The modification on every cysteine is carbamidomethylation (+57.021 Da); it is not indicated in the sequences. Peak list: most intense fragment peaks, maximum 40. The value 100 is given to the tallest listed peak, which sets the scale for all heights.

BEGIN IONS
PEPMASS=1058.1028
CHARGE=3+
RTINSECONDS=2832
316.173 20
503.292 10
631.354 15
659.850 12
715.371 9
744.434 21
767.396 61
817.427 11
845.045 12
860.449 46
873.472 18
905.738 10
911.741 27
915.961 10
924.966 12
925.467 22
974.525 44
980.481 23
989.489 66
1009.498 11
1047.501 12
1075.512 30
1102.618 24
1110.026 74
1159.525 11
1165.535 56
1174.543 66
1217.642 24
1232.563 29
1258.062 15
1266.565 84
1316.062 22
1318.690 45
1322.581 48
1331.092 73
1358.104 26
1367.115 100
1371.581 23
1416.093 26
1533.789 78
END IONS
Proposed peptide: MLAES[+79.9663]DES[+79.9663]GDEESVSQTDKTELQNTLR - 99%
Molecular formula: C120H200N34O60P2S | Calculated monoisotopic mass: 3171.2840 Da | Precursor error: +0.8 ppm | Explained intensity: 54% | Bond coverage: 13 of 26 | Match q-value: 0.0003 | Source protein: Oxysterol-binding protein 1 (OSBP, P22059) | Protein's organism: Homo sapiens | Neutral mass: 3171.287 Da | Residues whose order the peaks leave open: M1-S8, G9-D10, S13-V14, S15-Q16, N24-R27
Ions assigned: 503.292 y4+, 631.354 y5+, 659.850 y11++, 715.371 y12-NH3++, 744.434 y6+, 767.396 y13++, 860.449 y15++, 873.472 y7+, 915.961 y16-H2O++, 924.966 y16++, 925.467 y16++ isotope, 974.525 y8+, 980.481 y17-H2O++, 989.489 y17++, 1075.512 y19++, 1102.618 y9+, 1110.026 y20-H3PO4++, 1174.543 y21-H3PO4++, 1217.642 y10+, 1318.690 y11+, 1533.789 y13+

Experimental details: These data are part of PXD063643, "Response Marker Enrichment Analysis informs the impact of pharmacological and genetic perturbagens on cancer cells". Origin (species): Homo sapiens. enzyme=trypsin. Data acquired on Q Exactive.